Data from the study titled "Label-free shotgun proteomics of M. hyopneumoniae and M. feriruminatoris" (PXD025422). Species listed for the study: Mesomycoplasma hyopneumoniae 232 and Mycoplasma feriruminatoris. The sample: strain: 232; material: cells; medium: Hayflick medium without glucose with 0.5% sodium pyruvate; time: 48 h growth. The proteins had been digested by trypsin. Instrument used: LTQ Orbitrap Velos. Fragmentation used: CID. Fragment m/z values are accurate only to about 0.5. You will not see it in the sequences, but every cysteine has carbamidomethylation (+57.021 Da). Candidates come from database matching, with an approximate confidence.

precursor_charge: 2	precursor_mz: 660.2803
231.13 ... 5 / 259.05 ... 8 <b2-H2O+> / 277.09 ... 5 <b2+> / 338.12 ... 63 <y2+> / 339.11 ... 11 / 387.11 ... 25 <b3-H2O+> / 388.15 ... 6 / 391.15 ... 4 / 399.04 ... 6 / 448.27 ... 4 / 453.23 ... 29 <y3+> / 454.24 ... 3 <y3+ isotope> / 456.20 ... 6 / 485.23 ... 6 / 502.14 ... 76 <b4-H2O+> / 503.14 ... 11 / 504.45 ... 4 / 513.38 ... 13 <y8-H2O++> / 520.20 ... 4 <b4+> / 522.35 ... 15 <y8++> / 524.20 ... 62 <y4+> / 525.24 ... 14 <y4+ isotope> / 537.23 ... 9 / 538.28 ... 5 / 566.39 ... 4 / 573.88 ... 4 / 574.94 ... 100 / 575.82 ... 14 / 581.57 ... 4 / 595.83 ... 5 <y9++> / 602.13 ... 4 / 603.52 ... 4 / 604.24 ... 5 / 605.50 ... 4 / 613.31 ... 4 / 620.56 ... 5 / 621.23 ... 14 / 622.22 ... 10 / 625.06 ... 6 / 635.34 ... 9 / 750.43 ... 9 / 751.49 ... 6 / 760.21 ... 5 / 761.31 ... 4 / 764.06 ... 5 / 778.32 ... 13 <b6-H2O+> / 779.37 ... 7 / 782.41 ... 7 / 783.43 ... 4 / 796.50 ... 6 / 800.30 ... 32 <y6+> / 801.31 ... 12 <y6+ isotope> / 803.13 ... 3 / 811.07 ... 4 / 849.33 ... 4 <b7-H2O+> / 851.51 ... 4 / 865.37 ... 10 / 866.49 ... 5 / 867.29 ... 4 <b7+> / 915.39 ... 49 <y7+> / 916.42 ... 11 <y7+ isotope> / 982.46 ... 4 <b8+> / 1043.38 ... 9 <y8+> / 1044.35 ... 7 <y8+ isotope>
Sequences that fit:
1) EFQDFEADYR (confidence 99%)
PTMs: none; Molecular formula: C59H78N14O21; Calculated mass: 1318.5466 Da; Precursor error: -0.4 ppm; Matched intensity: 57%; Bond coverage: 7 of 9; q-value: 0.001; Protein: Uncharacterized protein (mhp619, Q5ZZT8); Protein's organism: Mesomycoplasma hyopneumoniae; Measured neutral mass: 1318.546 Da